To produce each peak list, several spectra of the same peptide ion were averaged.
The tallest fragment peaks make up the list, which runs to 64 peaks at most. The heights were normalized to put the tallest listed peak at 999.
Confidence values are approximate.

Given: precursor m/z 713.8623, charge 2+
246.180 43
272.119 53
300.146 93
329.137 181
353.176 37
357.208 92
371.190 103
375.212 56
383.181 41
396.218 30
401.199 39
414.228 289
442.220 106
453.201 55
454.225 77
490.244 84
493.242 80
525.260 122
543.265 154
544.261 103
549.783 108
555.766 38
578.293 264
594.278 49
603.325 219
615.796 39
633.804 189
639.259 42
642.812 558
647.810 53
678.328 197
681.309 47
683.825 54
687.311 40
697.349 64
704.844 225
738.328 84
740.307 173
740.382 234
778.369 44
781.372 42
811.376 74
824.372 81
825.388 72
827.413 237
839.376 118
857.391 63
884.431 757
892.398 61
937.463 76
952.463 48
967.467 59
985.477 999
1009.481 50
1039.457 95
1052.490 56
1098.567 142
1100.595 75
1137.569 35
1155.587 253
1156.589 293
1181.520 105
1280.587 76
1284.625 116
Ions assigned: y2 = 246.18 | y3 = 375.21 | y4 = 490.24 | y5 = 603.33 | y6 = 740.38 | y7 = 827.41 | y8 = 884.43 | y9 = 985.48 | y9 2+ = 493.24 | y10 = 1098.57 | y10 2+ = 549.78 | y11 = 1155.59 | y11 2+ = 578.29 | y12 = 1284.63 | y12 2+ = 642.81 | y13 2+ = 678.33 | b3 = 272.12 | b4 = 329.14 | b5 = 442.22 | b6 = 543.27 | b8 = 687.31 | b9 = 824.37 | b10 = 937.46 | b11 = 1052.49 | b12 = 1181.52 | b13 = 1280.59 | y3-H2O = 357.21 | y9-H2O = 967.47 | y11-H2O = 1137.57 | y12-H2O 2+ = 633.80 | b6-H2O = 525.26 | a5 = 414.23 | p-H2O 2+ = 704.84 | int. EGL = 300.15 | int. AEGL = 371.19 | int. EGLT = 401.20 | int. SHLD = 453.20 | b6 iso1 = 544.26 | b9 iso1 = 825.39 | y11 iso1 = 1156.59
Candidate sequences:
1) AAEGLTGSHLDEVK [almost certain]
Modified residues: none | Calculated monoisotopic mass: 1425.7100 Da | Matched intensity: 82% | Order taken from the database: none

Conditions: In terms of species, the sample is from Zea mays. The fragmentation method was CID.